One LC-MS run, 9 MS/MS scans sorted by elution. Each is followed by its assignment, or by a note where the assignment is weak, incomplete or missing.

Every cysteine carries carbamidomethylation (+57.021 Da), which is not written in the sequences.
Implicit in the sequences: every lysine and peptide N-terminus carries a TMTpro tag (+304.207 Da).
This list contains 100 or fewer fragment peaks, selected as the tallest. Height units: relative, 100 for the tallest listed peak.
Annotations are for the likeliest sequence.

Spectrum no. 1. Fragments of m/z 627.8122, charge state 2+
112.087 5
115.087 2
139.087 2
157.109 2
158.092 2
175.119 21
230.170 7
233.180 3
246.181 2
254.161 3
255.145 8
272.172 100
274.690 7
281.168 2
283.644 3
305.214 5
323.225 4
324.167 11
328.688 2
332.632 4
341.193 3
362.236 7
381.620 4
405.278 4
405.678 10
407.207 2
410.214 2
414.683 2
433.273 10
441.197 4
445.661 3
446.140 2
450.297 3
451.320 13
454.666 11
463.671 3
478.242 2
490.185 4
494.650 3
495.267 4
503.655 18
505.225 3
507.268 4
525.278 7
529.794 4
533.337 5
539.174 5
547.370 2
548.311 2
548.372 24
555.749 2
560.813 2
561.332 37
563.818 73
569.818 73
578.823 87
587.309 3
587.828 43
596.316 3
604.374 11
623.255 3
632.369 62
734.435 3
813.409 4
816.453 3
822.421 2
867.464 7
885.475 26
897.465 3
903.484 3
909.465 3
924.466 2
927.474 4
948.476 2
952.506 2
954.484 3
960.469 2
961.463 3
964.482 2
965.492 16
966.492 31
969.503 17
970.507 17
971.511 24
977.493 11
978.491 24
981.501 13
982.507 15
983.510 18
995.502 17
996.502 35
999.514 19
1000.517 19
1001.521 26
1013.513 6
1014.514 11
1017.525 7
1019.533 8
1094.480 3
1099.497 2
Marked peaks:
175.119  y(1)
272.172  y(2)
623.255  y(5)
362.236  b(1)
433.273  b(2)
561.332  b(3)
632.369  b(4)
816.453  b(6)
157.109  y(1)-H2O
158.092  y(1)-NH3
254.161  y(2)-H2O
255.145  y(2)-NH3
341.193  y(3)-H3PO4
525.278  y(5)-H3PO4
596.316  y(6)-H3PO4
885.475  b(7)-H3PO4
405.278  a(2)
533.337  a(3)
604.374  a(4)
578.823  prec-H3PO4(2+)
112.087  immonium R-NH3
305.214  intact tag
Match: GAQAPSS[Phospho]PR (confidence 99%)

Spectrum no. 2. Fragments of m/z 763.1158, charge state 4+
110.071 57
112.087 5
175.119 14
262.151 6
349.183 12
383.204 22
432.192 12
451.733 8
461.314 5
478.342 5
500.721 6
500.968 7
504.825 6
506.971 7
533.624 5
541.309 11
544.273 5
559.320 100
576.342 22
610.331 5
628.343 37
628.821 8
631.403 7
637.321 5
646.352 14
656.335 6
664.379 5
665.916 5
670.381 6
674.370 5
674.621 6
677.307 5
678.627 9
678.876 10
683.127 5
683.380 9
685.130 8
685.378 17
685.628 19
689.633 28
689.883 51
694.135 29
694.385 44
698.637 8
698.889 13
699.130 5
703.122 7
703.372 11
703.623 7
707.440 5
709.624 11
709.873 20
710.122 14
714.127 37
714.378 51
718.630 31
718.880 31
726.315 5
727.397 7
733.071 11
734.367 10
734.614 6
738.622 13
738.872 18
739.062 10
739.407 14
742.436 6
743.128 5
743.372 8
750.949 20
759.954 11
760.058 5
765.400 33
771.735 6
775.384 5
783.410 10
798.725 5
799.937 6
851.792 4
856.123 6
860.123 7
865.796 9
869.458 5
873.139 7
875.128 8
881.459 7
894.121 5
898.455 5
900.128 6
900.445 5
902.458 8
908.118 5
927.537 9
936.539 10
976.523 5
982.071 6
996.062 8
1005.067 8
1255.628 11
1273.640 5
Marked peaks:
175.119  y(1)
262.151  y(2)
349.183  y(3)
559.320  y(5)
726.315  y(6)
432.192  y(7)(2+)
500.721  y(8)(2+)
677.307  y(12)(2+)
461.314  b(1)
576.342  b(2)
504.825  b(3)(2+)
631.403  b(5)(2+)
775.384  b(14)(3+)
541.309  y(5)-H2O
628.343  y(6)-H3PO4
765.400  y(7)-H3PO4
383.204  y(7)-H3PO4(2+)
902.458  y(8)-H3PO4
451.733  y(8)-H3PO4(2+)
544.273  y(10)-H3PO4(2+)
1255.628  y(12)-H3PO4
665.916  b(6)-H3PO4(2+)
799.937  b(8)-H3PO4(2+)
976.523  b(12)-H3PO4(2+)
738.622  prec-H3PO4(4+)
110.071  immonium H
112.087  immonium R-NH3
738.872  prec-H3PO4(4+)+i
Match: RDKPRS[Phospho]TS[Phospho]PAGQHHS[Phospho]PISSR (confidence 80%); alternatively RDKPRST[Phospho]S[Phospho]PAGQHHS[Phospho]PISSR (confidence 10%); alternatively RDKPRS[Phospho]T[Phospho]SPAGQHHS[Phospho]PISSR (confidence 5%)
The site of the modification is ambiguous.

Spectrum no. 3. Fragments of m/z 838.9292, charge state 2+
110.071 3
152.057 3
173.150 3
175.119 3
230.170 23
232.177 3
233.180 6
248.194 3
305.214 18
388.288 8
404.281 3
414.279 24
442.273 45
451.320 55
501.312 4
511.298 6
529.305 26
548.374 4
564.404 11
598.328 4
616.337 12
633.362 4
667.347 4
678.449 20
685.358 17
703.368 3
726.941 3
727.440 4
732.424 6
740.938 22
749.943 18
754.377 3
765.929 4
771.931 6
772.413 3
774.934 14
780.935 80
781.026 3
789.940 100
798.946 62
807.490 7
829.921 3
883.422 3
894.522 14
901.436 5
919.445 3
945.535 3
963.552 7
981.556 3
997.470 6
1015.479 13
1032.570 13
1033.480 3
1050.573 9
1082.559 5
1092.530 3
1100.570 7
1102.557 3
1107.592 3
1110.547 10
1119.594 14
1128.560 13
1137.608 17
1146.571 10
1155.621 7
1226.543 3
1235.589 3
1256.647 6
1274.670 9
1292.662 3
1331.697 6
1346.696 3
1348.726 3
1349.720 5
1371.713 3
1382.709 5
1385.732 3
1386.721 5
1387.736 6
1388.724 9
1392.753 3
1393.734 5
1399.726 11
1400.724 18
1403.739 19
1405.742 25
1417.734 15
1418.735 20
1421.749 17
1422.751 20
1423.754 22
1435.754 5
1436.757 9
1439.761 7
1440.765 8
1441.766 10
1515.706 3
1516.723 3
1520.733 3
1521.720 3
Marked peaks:
451.320  y(1)
564.404  y(2)
678.449  y(3)
807.490  y(4)
894.522  y(5)
1235.589  y(8)
442.273  b(1)
529.305  b(2)
616.337  b(3)
1226.543  b(8)
963.552  y(6)-H3PO4
1050.573  y(7)-H3PO4
1137.608  y(8)-H3PO4
511.298  b(2)-H2O
598.328  b(3)-H2O
685.358  b(4)-H3PO4
901.436  b(6)-H3PO4
1015.479  b(7)-H3PO4
1128.560  b(8)-H3PO4
414.279  a(1)
501.312  a(2)
789.940  prec-H3PO4(2+)
829.921  prec-H2O(2+)
110.071  immonium H
305.214  intact tag
Match: HSSS[Phospho]SENIK (confidence 75%); alternatively HSSSS[Phospho]ENIK (confidence 20%)
The site of the modification is ambiguous.

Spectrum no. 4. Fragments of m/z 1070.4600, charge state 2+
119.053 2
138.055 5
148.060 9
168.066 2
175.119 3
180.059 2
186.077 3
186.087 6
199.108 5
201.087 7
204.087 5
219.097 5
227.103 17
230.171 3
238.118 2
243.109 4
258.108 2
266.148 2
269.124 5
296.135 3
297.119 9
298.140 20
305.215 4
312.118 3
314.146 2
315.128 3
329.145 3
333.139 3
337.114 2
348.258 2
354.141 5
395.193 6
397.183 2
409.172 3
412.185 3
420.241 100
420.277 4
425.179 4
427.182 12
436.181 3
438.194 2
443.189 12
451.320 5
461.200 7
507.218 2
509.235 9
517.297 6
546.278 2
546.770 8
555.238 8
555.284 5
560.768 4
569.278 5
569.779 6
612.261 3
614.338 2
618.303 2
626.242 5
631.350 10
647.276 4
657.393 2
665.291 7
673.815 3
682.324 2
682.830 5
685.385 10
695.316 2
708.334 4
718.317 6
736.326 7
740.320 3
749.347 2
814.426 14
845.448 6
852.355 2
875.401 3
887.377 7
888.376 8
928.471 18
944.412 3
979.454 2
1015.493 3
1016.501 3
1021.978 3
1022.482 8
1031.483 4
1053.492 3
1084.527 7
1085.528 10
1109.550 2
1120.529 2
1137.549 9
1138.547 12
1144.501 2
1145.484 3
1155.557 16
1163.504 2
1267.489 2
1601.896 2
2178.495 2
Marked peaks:
148.060  y(1)
219.097  y(2)
333.139  y(4)
461.200  y(5)
887.377  y(9)
420.241  b(1)
517.297  b(2)
614.338  b(3)
685.385  b(4)
814.426  b(5)
928.471  b(6)
1015.493  b(7)
201.087  y(2)-H2O
258.108  y(3)-H2O
315.128  y(4)-H2O
443.189  y(5)-H2O
1084.527  b(8)-H3PO4
1155.557  b(9)-H3PO4
657.393  a(4)
186.087  int. GGA
243.109  int. QGG
266.148  int. PPA
298.140  int. PAE
314.146  int. QGGA
329.145  int. AEQ
395.193  int. PPAE
412.185  int. PAEN
427.182  int. PEAE
509.235  int. PPAEN
555.238  int. PEAEQ
612.261  int. PEAEQG
305.215  intact tag
1016.501  b(7)+i
Match: DPPAENSS[Phospho]APEAEQGGAE (confidence 95%); alternatively DPPAENS[Phospho]SAPEAEQGGAE (confidence 5%)
The site of the modification is ambiguous.

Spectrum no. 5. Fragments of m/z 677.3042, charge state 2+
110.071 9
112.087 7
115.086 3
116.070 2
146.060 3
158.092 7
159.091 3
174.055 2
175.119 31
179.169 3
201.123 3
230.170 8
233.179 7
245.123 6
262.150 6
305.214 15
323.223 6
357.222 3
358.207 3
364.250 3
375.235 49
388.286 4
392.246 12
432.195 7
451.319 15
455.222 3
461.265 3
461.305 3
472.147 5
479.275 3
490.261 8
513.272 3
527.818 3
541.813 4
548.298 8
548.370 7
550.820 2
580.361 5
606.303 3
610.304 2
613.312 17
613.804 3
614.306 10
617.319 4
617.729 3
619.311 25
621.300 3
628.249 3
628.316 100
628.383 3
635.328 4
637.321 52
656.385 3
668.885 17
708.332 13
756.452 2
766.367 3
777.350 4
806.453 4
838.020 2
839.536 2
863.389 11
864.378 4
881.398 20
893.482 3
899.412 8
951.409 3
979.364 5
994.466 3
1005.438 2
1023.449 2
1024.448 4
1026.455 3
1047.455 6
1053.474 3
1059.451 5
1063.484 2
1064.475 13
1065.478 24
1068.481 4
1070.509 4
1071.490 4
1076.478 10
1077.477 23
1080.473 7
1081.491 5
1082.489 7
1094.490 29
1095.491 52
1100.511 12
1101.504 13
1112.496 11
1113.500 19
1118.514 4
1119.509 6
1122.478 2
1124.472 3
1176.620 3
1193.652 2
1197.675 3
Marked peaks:
175.119  y(1)
262.150  y(2)
375.235  y(3)
490.261  y(4)
621.300  y(5)
708.332  y(6)
392.246  b(1)
479.275  b(2)
979.364  b(6)
158.092  y(1)-NH3
245.123  y(2)-NH3
357.222  y(3)-H2O
358.207  y(3)-NH3
777.350  y(7)-H3PO4
864.378  y(8)-H3PO4
461.265  b(2)-H2O
548.298  b(3)-H3PO4
635.328  b(4)-H3PO4
766.367  b(5)-H3PO4
881.398  b(6)-H3PO4
994.466  b(7)-H3PO4
364.250  a(1)
628.316  prec-H3PO4(2+)
112.087  immonium R-NH3
305.214  intact tag
Match: SSS[Phospho]SMDLSR (confidence 95%)

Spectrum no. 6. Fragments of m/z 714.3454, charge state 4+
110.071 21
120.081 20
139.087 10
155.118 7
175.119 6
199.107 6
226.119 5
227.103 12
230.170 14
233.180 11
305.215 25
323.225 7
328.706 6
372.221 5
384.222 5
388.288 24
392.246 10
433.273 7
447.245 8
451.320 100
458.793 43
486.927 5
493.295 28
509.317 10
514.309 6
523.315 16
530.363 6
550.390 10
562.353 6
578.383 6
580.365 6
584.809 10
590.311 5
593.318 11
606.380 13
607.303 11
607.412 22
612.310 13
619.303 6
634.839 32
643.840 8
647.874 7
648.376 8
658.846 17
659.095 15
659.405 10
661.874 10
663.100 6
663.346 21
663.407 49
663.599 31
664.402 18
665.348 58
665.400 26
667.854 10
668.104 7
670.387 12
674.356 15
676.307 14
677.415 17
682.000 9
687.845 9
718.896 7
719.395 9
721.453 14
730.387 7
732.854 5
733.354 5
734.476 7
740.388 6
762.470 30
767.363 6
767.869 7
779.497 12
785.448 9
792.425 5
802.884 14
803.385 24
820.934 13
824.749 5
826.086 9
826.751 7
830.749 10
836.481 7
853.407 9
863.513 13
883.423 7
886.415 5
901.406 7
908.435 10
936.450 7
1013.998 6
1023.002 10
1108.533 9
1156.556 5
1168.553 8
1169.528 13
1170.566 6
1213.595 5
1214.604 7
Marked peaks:
451.320  y(1)
550.390  y(2)
607.412  y(3)
721.453  y(4)
836.481  y(5)
392.246  b(1)
493.295  b(2)
606.380  b(3)
663.407  b(4)
762.470  b(5)
578.383  a(3)
734.476  a(5)
110.071  immonium H
305.215  intact tag
Match: STIGVMVT[Phospho]AS[Phospho]HNPEEDNGVK picked at isotope +1 (confidence 95%)

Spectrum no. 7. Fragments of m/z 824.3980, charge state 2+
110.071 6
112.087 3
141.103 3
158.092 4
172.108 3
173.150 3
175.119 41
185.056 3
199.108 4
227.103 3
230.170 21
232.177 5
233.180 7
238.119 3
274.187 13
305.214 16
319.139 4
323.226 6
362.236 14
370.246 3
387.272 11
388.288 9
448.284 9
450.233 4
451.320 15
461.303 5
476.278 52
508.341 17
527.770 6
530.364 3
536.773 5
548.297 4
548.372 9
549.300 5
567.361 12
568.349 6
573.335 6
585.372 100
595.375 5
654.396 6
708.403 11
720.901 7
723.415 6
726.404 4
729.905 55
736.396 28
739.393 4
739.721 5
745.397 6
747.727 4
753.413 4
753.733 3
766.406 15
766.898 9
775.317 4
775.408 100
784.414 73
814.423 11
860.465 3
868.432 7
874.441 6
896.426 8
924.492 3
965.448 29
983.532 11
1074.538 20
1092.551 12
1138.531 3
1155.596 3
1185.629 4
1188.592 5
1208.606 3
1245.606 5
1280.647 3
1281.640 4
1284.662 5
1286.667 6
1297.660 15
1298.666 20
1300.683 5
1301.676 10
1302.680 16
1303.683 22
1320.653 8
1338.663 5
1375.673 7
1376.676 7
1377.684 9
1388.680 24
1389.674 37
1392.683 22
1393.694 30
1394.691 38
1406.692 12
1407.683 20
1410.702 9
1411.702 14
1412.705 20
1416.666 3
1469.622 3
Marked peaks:
175.119  y(1)
274.187  y(2)
387.272  y(3)
585.372  y(5)
362.236  b(1)
476.278  b(2)
573.335  b(3)
736.396  b(4)
896.426  b(5)
158.092  y(1)-NH3
370.246  y(3)-NH3
567.361  y(5)-H2O
568.349  y(5)-NH3
654.396  y(6)-H3PO4
814.423  y(7)-H3PO4
1074.538  y(9)-H3PO4
1188.592  y(10)-H3PO4
965.448  b(6)-H3PO4
448.284  a(2)
708.403  a(4)
868.432  a(5)
775.408  prec-H3PO4(2+)
112.087  immonium R-NH3
305.214  intact tag
Match: GNPYCS[Phospho]PTLVR (confidence 99%)

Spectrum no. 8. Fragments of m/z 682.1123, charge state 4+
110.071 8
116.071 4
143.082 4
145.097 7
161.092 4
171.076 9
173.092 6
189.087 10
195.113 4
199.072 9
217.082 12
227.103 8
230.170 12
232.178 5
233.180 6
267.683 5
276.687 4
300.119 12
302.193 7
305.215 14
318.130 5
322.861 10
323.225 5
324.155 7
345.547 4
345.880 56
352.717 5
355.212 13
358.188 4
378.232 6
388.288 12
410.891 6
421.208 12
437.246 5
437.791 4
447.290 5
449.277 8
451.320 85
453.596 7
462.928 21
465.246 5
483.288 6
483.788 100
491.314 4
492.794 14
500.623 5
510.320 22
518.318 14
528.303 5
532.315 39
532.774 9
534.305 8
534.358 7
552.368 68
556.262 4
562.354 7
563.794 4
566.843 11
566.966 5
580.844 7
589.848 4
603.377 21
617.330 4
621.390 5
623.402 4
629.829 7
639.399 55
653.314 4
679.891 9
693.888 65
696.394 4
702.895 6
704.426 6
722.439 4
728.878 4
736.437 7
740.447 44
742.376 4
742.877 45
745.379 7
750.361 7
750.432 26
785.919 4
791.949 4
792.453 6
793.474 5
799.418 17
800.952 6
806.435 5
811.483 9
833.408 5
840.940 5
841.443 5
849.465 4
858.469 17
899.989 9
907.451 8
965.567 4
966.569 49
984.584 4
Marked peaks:
451.320  y(1)
552.368  y(2)
276.687  y(2)(2+)
639.399  y(3)
740.447  y(4)
811.483  y(5)
465.246  b(1)
449.277  b(2)(2+)
532.774  b(3)(2+)
629.829  b(5)(2+)
742.877  b(7)(2+)
799.418  b(8)(2+)
907.451  b(10)(2+)
534.358  y(2)-H2O
267.683  y(2)-H2O(2+)
621.390  y(3)-H2O
722.439  y(4)-H2O
793.474  y(5)-H2O
966.569  b(3)-H3PO4
483.788  b(3)-H3PO4(2+)
532.315  b(4)-H3PO4(2+)
580.844  b(5)-H3PO4(2+)
693.888  b(7)-H3PO4(2+)
750.432  b(8)-H3PO4(2+)
800.952  b(9)-H3PO4(2+)
840.940  b(9)-H2O(2+)
858.469  b(10)-H3PO4(2+)
437.246  a(1)
145.097  int. TA-CO
161.092  int. TS-CO
171.076  int. TS-H2O
173.092  int. TA
189.087  int. TS
195.113  int. PP
199.072  int. TD-H2O
217.082  int. TD
227.103  int. PE
300.119  int. TDT-H2O
318.130  int. TDT
324.155  int. PPE
421.208  int. PPPE
556.262  int. PELTD
653.314  int. PPELTD
305.215  intact tag
841.443  b(9)-H2O(2+)+i
Match: CKS[Phospho]PPPELTDTATSTK (confidence 99%)

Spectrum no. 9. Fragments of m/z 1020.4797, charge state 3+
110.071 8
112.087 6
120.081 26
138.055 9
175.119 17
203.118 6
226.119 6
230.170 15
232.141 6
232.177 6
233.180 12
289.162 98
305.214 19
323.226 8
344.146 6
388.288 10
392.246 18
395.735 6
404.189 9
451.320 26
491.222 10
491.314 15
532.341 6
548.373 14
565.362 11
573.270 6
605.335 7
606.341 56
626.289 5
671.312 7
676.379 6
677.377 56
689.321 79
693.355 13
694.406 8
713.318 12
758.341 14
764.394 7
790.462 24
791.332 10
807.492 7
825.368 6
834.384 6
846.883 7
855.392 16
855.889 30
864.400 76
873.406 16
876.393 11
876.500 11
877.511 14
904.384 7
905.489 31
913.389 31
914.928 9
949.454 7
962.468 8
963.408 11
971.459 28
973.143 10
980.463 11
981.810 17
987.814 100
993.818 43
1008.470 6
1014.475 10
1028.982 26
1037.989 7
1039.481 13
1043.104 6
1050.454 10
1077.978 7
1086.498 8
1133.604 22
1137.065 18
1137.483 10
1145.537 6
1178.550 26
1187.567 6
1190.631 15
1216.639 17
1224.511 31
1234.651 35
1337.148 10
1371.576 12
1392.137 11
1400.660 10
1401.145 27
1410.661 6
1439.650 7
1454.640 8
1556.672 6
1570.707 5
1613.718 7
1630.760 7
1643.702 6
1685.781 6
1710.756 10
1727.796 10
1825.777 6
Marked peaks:
175.119  y(1)
232.141  y(2)
289.162  y(3)
404.189  y(4)
491.222  y(5)
689.321  y(7)
1825.777  y(18)
913.389  y(18)(2+)
1077.978  y(21)(2+)
392.246  b(1)
491.314  b(2)
606.341  b(3)
677.377  b(4)
790.462  b(5)
905.489  b(6)
1133.604  b(8)
1234.651  b(9)
671.312  y(7)-H2O
758.341  y(8)-H2O
1145.537  y(12)-H3PO4
573.270  y(12)-H3PO4(2+)
1727.796  y(18)-H3PO4
864.400  y(18)-H3PO4(2+)
904.384  y(18)-H2O(2+)
914.928  y(19)-H3PO4(2+)
971.459  y(20)-H3PO4(2+)
1028.982  y(21)-H3PO4(2+)
1086.498  y(22)-H3PO4(2+)
1178.550  y(24)-H3PO4(2+)
1216.639  b(9)-H2O
1137.065  b(20)-H3PO4(2+)
1337.148  b(24)-H3PO4(2+)
987.814  prec-H3PO4(3+)
1014.475  prec-H2O(3+)
344.146  int. LDD
112.087  immonium R-NH3
305.214  intact tag
Match: SVDALDDLTPPSTAES[Phospho]GSRSPTSN[Deamidated]GGR (confidence 90%)

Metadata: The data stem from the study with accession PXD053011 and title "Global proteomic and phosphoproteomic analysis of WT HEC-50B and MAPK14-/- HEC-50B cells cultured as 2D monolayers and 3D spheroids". Material from Homo sapiens was analysed. Enzymatic digestion was performed using trypsin. Peptides were fragmented with HCD and the spectra were recorded on Orbitrap Exploris 480.